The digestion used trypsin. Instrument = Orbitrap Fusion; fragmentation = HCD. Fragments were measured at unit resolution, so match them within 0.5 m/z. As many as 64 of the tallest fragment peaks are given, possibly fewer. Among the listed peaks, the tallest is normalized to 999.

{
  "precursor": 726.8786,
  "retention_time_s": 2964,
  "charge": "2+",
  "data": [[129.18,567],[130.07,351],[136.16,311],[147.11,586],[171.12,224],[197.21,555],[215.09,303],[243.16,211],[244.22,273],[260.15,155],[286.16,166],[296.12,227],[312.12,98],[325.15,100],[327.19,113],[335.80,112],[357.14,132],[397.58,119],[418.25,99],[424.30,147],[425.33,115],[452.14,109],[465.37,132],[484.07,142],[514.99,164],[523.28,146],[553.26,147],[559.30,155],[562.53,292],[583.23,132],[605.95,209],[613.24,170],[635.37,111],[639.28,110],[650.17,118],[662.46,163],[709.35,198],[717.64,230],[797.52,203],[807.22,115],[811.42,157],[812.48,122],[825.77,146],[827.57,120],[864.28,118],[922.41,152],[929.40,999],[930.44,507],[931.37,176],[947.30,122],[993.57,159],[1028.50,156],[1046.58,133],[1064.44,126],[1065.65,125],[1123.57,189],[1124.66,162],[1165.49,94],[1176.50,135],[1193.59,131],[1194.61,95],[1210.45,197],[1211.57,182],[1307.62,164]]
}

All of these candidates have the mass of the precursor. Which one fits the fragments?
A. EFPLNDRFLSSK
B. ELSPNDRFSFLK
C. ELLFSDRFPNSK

Answer: B, ELSPNDRFSFLK.

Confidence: 99%
Marked peaks: y(1)-H2O (129.18), y(1) (147.11), a(2) (215.09), b(2) (243.16), y(2) (260.15), b(3)-H2O (312.12), b(5)-H2O (523.28), y(9)++ (562.53), y(10)++ (605.95), b(6)-NH3 (639.28), y(11)++ (662.46), y(6) (797.52), b(9)-H2O (1028.50), b(9) (1046.58), y(9) (1123.57), y(9) isotope (1124.66), b(10)-NH3 (1176.50), b(10) (1193.59), b(10) isotope (1194.61)